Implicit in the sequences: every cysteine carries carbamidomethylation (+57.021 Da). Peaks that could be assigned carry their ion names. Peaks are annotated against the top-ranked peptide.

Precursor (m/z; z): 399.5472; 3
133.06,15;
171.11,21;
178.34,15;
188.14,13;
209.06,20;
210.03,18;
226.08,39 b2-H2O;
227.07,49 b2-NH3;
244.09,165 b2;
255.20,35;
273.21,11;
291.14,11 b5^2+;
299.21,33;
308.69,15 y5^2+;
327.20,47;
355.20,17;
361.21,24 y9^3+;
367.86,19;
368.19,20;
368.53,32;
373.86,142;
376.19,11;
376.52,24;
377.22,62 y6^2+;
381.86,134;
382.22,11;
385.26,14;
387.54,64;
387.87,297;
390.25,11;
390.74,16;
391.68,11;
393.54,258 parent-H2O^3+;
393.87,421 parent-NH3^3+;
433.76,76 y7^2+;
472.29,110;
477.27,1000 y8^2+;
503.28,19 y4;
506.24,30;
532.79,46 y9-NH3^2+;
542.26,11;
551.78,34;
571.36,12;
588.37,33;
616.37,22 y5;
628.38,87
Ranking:
1) DQSIHIENLK	confident, 99%
Modifications: none
Calculated mass: 1195.6197 Da
Mass error: +0.1 ppm
Intensity explained: 62%
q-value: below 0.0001
Measured neutral mass: 1195.620 Da

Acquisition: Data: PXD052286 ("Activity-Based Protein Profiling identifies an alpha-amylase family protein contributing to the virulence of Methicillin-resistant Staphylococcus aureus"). Taxonomy: Staphylococcus aureus. Sample conditions: strain: USA300 JE2; material: cells; medium: tryptic soy agar with 100 mM MgCl2; time: 24 h growth; extract: streptavidin enrichment of probe-labelled proteins. The protease used was trypsin. How were the spectra acquired? On LTQ Orbitrap, using CID.